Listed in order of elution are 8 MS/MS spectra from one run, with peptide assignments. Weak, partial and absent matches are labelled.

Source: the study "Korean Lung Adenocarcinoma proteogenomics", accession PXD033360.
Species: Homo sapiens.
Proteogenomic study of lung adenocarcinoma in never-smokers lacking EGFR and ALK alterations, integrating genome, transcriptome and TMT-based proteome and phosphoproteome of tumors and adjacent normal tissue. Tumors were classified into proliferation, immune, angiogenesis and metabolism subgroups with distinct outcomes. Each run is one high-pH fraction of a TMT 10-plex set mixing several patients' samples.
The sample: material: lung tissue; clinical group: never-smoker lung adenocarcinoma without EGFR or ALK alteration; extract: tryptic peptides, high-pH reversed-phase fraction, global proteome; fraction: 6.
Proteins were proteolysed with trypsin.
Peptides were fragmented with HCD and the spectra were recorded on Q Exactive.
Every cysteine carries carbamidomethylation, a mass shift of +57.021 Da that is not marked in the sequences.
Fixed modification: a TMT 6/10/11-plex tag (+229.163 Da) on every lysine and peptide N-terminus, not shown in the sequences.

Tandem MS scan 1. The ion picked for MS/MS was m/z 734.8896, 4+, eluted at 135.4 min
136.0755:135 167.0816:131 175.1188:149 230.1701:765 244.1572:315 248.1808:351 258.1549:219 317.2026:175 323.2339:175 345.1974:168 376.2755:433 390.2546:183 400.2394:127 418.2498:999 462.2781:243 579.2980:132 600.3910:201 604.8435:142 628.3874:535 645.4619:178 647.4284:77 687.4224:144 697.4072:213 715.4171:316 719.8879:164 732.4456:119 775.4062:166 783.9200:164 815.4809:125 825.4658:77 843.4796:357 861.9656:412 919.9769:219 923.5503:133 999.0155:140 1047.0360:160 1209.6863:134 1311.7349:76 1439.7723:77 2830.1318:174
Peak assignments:
376.2755: y1
645.4619: y3
323.2339: y3^2
923.5503: y5
462.2781: y5^2
604.8435: y8^2
719.8879: y10^2
783.9200: y11^2
861.9656: y13^2
1047.0360: y17^2
317.2026: b1
418.2498: b2
628.3874: b4
715.4171: b5
843.4796: b6
775.4062: y11-NH3^2
400.2394: b2-H2O
697.4072: b5-H2O
825.4658: b6-H2O
390.2546: a2
600.3910: a4
687.4224: a5
815.4809: a6
136.0755: Y immonium
230.1701: tag ion
Peptide candidates:
#1 STPLSQPSAN(+0.98)GVQTEGLDYDRLK with an M+1 precursor (90%)

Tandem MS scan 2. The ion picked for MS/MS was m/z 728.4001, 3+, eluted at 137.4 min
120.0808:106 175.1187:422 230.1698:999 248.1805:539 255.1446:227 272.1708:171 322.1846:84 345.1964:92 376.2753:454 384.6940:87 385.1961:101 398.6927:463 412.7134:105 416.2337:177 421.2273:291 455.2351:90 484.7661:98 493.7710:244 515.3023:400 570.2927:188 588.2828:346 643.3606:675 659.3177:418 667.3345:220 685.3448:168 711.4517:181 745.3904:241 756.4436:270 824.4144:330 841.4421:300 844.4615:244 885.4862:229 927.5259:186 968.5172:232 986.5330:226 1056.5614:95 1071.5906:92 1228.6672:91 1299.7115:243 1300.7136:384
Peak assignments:
175.1187: y1
841.4421: y7
421.2273: y7^2
345.1964: b1
416.2337: b2
515.3023: b3
643.3606: b4
756.4436: b5
885.4862: b6
986.5330: b7
1228.6672: b9
824.4144: y7-NH3
412.7134: y7-NH3^2
968.5172: b7-H2O
667.3345: internal-PPGCVR
230.1698: tag ion
Peptide candidates:
#1 DAVQLETLELPPGCVRR with an M+1 precursor (99%)

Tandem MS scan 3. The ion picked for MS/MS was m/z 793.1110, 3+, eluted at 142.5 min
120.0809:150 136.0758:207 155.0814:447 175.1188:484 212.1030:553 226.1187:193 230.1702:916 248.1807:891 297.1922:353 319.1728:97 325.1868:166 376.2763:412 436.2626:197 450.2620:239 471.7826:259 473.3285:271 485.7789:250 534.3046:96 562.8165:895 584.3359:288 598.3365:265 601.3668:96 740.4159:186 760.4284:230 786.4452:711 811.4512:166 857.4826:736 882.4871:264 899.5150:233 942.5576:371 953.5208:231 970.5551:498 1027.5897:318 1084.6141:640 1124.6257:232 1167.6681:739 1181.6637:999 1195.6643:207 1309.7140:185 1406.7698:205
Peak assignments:
175.1188: y1
601.3668: y5
786.4452: y7
857.4826: y8
1027.5897: y10
1084.6141: y11
1181.6637: y12
1309.7140: y14
899.5150: b6
450.2620: b6^2
970.5551: b7
485.7789: b7^2
534.3046: b8^2
1124.6257: b9
562.8165: b9^2
1195.6643: b10
598.3365: b10^2
1406.7698: b13
760.4284: b14^2
584.3359: y5-NH3
740.4159: b4-NH3
811.4512: b5-NH3
882.4871: b6-NH3
953.5208: b7-NH3
942.5576: a7
1167.6681: a10
155.0814: internal-PG
212.1030: internal-PGG
226.1187: internal-APG
325.1868: internal-PGGL
230.1702: tag ion
Peptide candidates:
#1 ERLEAAAPGAPGGLAGQLEALR with an M+1 precursor (98%)

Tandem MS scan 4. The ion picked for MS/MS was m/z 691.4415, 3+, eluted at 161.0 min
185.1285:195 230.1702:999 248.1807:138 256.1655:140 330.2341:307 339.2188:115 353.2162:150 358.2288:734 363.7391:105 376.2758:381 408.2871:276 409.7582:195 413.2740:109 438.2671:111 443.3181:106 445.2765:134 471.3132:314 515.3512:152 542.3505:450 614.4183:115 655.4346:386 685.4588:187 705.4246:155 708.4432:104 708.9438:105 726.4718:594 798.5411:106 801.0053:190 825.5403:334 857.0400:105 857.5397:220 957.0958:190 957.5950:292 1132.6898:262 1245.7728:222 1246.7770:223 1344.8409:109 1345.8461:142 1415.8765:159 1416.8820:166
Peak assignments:
376.2758: y1
408.2871: y5^2
1132.6898: y8
1245.7728: y9
1344.8409: y10
1415.8765: y11
708.4432: y11^2
857.0400: y14^2
358.2288: b1
471.3132: b2
542.3505: b3
655.4346: b4
726.4718: b5
825.5403: b6
515.3512: y2-NH3
614.4183: y3-NH3
685.4588: y4-NH3
798.5411: y5-NH3
330.2341: a1
443.3181: a2
185.1285: internal-IA
256.1655: internal-ALA
230.1702: tag ion
708.9438: y11^2 iso1
857.5397: y14^2 iso1
1246.7770: y9 iso1
1345.8461: y10 iso1
1416.8820: y11 iso1
Peptide candidates:
#1 QIALAVLSTELAVRK with an M+2 precursor (99%)

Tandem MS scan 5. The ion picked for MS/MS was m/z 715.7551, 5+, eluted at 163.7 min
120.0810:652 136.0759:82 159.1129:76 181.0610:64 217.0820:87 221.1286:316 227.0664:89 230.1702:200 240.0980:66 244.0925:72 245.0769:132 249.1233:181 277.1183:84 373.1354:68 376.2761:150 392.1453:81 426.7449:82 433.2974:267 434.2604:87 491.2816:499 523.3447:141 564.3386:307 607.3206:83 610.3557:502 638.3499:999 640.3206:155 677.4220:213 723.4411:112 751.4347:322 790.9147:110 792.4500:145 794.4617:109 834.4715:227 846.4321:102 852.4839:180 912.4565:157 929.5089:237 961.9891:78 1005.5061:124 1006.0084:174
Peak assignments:
376.2761: y1
433.2974: y2
564.3386: y3
677.4220: y4
792.4500: y5
929.5089: y6
607.3206: y8^2
434.2604: b2
491.2816: b3
638.3499: b4
751.4347: b5
852.4839: b6
834.4715: b6-H2O
610.3557: a4
723.4411: a5
217.0820: internal-ED-CO
221.1286: internal-TF-CO
227.0664: internal-ED-H2O
244.0925: internal-DQ
245.0769: internal-ED
249.1233: internal-TF
277.1183: internal-FE
373.1354: internal-DEQ
392.1453: internal-FED
120.0810: F immonium
230.1702: tag ion
Peptide candidates:
#1 GFGFITFEDEQSVDQAVNM(+15.99)HFHDIMGK with an M+1 precursor (85%)

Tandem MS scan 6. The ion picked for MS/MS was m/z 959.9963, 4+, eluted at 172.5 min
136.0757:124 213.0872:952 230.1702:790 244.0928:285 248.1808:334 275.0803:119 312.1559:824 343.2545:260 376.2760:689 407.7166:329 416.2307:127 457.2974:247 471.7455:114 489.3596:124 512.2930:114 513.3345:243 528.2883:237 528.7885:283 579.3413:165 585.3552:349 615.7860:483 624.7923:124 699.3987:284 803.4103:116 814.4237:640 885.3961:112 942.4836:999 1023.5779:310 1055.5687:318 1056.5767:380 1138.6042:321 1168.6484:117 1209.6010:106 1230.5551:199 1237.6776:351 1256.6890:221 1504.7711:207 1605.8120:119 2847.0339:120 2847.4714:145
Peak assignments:
376.2760: y1
513.3345: y2
343.2545: b1
457.2974: b2
585.3552: b3
699.3987: b4
814.4237: b5
942.4836: b6
1055.5687: b7
1168.6484: b8
1023.5779: y7-CH4SO
1138.6042: y8-CH4SO
1237.6776: b9-H2O
312.1559: internal-VPD
136.0757: Y immonium
230.1702: tag ion
1056.5767: b7 iso1
Peptide candidates:
#1 LNQNDQLLSVPDVINCLTTTYDGLEQM(+15.99)HK with an M+3 precursor (80%)
#2 LNQNDQLLSVP(+15.99)DVINCLTTTYDGLEQMHK with an M+3 precursor (5%)
Too few site-determining ions to place the modification firmly.

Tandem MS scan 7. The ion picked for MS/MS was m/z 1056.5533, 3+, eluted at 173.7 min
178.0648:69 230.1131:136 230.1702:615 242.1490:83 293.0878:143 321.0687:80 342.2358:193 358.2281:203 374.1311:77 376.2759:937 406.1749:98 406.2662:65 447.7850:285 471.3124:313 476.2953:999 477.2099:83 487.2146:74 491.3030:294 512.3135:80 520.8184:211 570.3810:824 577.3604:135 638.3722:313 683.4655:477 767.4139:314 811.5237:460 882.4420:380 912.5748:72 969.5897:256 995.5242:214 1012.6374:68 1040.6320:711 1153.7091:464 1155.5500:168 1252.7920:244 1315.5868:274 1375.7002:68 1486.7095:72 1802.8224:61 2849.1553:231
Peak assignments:
376.2759: y1
491.3030: y2
638.3722: y3
767.4139: y4
882.4420: y5
995.5242: y6
1155.5500: y7
1315.5868: y8
358.2281: b1
471.3124: b2
570.3810: b3
683.4655: b4
811.5237: b5
912.5748: b6
969.5897: b7
1040.6320: b8
1153.7091: b9
1252.7920: b10
1012.6374: a8
230.1131: internal-QT
242.1490: internal-LQ
321.0687: internal-CC
230.1702: tag ion
Peptide candidates:
#1 QLVLQTGALVLSDN(+0.98)GICCIDEFDK (60%)
#2 QLVLQTGALVLSDNGICCIDEFDK with an M+1 precursor (30%)
Either deamidation, or the instrument picked a heavier isotope.

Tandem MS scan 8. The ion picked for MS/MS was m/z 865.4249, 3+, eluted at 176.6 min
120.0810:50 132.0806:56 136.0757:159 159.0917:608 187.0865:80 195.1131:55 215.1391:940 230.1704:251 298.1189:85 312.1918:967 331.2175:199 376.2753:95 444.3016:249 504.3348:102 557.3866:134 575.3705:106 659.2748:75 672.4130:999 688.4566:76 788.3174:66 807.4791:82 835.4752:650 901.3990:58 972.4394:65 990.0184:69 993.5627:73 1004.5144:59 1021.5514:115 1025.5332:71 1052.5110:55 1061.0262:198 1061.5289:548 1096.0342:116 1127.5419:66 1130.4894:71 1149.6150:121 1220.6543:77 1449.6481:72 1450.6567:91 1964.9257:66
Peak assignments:
215.1391: y2
312.1918: y3
1130.4894: y10
331.2175: b1
444.3016: b2
557.3866: b3
672.4130: b4
835.4752: b5
1021.5514: b6
1149.6150: b7
1220.6543: b8
1061.0262: b16^2
1052.5110: b16-NH3^2
807.4791: a5
993.5627: a6
195.1131: internal-PP
136.0757: Y immonium
159.0917: W immonium
230.1704: tag ion
1061.5289: b16^2 iso1
Peptide candidates:
#1 TLLDYWQALENSRGEDCPPV with an M+2 precursor (99%)